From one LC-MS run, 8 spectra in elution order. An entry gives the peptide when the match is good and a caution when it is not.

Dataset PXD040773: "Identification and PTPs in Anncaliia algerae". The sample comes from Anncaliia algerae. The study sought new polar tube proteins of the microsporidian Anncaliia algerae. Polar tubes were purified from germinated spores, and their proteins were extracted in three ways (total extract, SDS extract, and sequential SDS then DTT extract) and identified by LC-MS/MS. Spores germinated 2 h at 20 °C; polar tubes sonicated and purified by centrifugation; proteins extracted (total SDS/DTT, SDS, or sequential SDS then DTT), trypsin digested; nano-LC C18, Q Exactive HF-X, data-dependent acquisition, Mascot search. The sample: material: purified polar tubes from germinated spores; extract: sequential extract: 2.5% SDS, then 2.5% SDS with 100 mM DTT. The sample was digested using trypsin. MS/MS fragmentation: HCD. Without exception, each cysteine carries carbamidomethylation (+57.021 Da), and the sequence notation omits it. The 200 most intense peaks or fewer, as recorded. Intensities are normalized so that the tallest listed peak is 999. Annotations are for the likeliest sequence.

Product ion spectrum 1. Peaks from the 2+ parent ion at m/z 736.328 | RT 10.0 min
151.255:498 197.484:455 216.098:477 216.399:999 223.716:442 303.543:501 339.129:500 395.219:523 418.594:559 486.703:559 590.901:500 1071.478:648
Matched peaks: 1071.478 [y9] | 216.098 [b2 +TN]
Interpretation: TNGQTCTTENFAK
Posterior probability: 0.60
Alternative assignments: something unlisted (confidence 0.40)

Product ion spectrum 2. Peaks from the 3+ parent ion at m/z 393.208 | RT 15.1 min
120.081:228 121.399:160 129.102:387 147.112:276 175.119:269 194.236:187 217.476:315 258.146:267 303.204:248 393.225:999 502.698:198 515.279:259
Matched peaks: 147.112 [y1 +K] | 303.204 [y3 +GV] | 515.279 [y5 +PD] | 258.146 [b2 +KE] | 129.102 [y1-H2O]
Interpretation: KEYELPDGVK
Posterior probability: 0.90
Alternative assignments: -
Mods: none | Calculated monoisotopic mass: 1176.6027 Da

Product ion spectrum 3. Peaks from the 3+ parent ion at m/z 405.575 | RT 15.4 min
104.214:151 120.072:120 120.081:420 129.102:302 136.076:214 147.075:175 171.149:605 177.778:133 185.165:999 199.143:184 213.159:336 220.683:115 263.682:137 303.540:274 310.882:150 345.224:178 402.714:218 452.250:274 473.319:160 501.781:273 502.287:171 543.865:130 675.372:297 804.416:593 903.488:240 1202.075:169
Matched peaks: 345.224 [y3 +IGR] | 473.319 [y4 +K] | 675.372 [y6 +SD] | 804.416 [y7 +E] | 402.714 [y7(2+)] | 903.488 [y8 +V] | 452.250 [y8(2+)] | 501.781 [y9(2+) +V] | 213.159 [b2 +VI] | 185.165 [a2] | 171.149 [int VV-CO] | 199.143 [int VV] | 502.287 [y9(2+)+i]
Interpretation: VIVVESDKIGR
Posterior probability: 0.99
Alternative assignments: -
Mods: none | Calculated monoisotopic mass: 1213.7030 Da

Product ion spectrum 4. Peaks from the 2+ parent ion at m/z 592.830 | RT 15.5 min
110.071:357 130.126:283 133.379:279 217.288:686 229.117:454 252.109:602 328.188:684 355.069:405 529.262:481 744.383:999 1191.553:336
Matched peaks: 744.383 [y6] | 229.117 [b2 +LD] | 328.188 [b3 +V]
Interpretation: LDVLPEDKQK
Posterior probability: 0.90
Alternative assignments: -
Mods: none | Calculated monoisotopic mass: 1183.6449 Da

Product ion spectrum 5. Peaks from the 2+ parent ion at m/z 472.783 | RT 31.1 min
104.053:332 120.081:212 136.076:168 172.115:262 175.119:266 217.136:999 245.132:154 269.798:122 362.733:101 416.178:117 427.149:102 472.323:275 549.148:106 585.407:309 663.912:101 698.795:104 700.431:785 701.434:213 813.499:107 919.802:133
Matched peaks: 175.119 [y1 +R] | 585.407 [y5] | 700.431 [y6 +D] | 245.132 [b2 +MI] | 217.136 [a2] | 104.053 [immonium M] | 701.434 [y6+i]
Interpretation: MIDIALIR
Posterior probability: 0.90
Alternative assignments: -
Mods: none | Calculated monoisotopic mass: 943.5525 Da

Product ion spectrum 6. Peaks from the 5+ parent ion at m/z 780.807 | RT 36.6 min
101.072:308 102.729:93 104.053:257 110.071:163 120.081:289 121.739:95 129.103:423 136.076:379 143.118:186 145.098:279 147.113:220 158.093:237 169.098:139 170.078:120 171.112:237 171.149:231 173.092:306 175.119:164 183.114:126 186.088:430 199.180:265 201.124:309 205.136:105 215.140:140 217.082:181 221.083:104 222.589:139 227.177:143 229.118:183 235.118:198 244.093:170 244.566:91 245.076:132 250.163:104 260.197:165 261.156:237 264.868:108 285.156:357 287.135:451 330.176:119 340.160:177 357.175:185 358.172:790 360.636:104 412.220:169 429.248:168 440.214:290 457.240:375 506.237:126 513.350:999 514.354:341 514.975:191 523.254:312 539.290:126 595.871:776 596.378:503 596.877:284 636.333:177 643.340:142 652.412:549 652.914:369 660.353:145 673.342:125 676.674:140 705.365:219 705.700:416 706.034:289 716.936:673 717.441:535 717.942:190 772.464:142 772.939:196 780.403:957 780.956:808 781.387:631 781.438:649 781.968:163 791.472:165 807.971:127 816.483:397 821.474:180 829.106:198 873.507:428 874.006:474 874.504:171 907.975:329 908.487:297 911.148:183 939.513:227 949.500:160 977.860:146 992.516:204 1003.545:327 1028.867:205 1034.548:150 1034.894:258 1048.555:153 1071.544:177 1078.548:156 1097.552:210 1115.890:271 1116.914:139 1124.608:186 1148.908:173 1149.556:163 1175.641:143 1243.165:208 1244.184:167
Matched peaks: 175.119 [y1 +R] | 513.350 [y4 +KPL] | 595.871 [y10(2+)] | 652.412 [y11(2+) +I] | 716.936 [y12(2+) +E] | 816.483 [y14(2+) +AQ] | 873.507 [y15(2+) +N] | 1243.165 [y22(2+)] | 173.092 [b2 +TA] | 287.135 [b3 +N] | 358.172 [b4 +A] | 457.240 [b5 +V] | 158.093 [y1-NH3] | 807.971 [y14-NH3(2+)] | 340.160 [b4-H2O] | 440.214 [b5-NH3] | 145.098 [a2] | 330.176 [a4] | 429.248 [a5] | 285.156 [int NAV] | 101.072 [immonium Q] | 104.053 [immonium M] | 110.071 [immonium H] | 514.354 [y4+i] | 596.378 [y10(2+)+i] | 596.877 [y10(2+)+2i] | 652.914 [y11(2+)+i] | 717.441 [y12(2+)+i] | 717.942 [y12(2+)+2i] | 874.006 [y15(2+)+i] | 874.504 [y15(2+)+2i]
Interpretation: TANAVVDENGSIMIHTLEGAMNAQEIPIRPVDKPLR
Posterior probability: 0.90
Alternative assignments: -
Mods: none | Calculated monoisotopic mass: 3899.0033 Da

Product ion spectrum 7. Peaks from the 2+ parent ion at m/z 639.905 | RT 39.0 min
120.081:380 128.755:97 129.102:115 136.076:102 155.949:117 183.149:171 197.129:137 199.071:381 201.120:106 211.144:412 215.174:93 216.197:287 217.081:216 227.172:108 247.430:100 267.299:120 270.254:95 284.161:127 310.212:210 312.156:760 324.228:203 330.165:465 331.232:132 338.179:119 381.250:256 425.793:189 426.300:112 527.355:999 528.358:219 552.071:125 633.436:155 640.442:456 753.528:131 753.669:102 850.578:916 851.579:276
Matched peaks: 331.232 [y3 +LAK] | 527.355 [y5 +PV] | 753.528 [y7 +LI] | 850.578 [y8 +P] | 425.793 [y8(2+)] | 217.081 [b2 +ES] | 330.165 [b3 +I] | 129.102 [y1-H2O] | 201.120 [y2-NH3] | 199.071 [b2-H2O] | 312.156 [b3-H2O] | 183.149 [int PL-CO] | 197.129 [int VP] | 211.144 [int PL] | 310.212 [int IVP] | 324.228 [int PLI] | 381.250 [int PVLA] | 633.436 [int PLIPVL] | 528.358 [y5+i] | 851.579 [y8+i]
Interpretation: ESIVPLIPVLAK
Posterior probability: 0.99
Alternative assignments: -
Mods: none | Calculated monoisotopic mass: 1277.7959 Da

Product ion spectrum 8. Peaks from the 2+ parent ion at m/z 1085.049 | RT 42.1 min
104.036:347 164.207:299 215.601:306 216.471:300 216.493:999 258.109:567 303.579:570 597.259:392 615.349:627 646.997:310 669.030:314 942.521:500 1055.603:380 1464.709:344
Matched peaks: 615.349 [y6] | 942.521 [y9 +LVD] | 1055.603 [y10 +I] | 258.109 [b3 +AGE] | 597.259 [b6-NH3]
Interpretation: AGELNEEELEILVDGISNPK
Posterior probability: 0.60
Alternative assignments: something unlisted (confidence 0.40)